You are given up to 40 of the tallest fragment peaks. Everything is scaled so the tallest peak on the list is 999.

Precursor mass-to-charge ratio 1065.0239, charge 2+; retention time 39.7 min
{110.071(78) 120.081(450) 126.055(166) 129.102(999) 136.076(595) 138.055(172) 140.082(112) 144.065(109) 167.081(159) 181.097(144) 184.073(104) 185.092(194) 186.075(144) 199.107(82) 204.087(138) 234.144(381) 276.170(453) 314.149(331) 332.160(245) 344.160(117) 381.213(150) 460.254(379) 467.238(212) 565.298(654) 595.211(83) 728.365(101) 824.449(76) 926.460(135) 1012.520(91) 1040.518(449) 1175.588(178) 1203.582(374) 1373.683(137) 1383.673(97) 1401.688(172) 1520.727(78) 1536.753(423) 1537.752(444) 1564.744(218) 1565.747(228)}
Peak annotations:
y2 +KS	234.144
y3 +F	381.213
y5 +PS	565.298
y6 +Y	728.365
y8 +PT	926.460
y13	1565.747
b3 +FYR	467.238
b6 +PFI	824.449
b8 +SE	1040.518
b9 +Y	1203.582
b11 +PT	1401.688
b12 +Y	1564.744
b11-H2O	1383.673
a8	1012.520
a9	1175.588
a11	1373.683
a12	1536.753
int PS-H2O	167.081
int PT-H2O	181.097
int PS	185.092
int PT	199.107
int FK	276.170
int PSF-H2O	314.149
int PSF	332.160
int PSFK	460.254
imm. F	120.081
imm. Y	136.076
a12 isotope	1537.752
Top candidate: FYRPFISEYPTYPSFKS (very strong, 99%)
Mods: none | Error: +1.3 ppm | Matched intensity: 77% | Bonds covered: 9 of 16 | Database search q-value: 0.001 | Protein's organism: Diaphorina citri | Measured neutral mass: 2128.033 Da | Order not shown by the fragments: F1-R3, F5-I6, S7-E8, P10-T11, P13-S14, K16-S17

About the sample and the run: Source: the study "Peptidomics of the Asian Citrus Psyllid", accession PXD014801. The sample was sourced from Diaphorina citri. Peptides analyzed as is, no protease digest. Spectra were acquired on Orbitrap Fusion Lumos.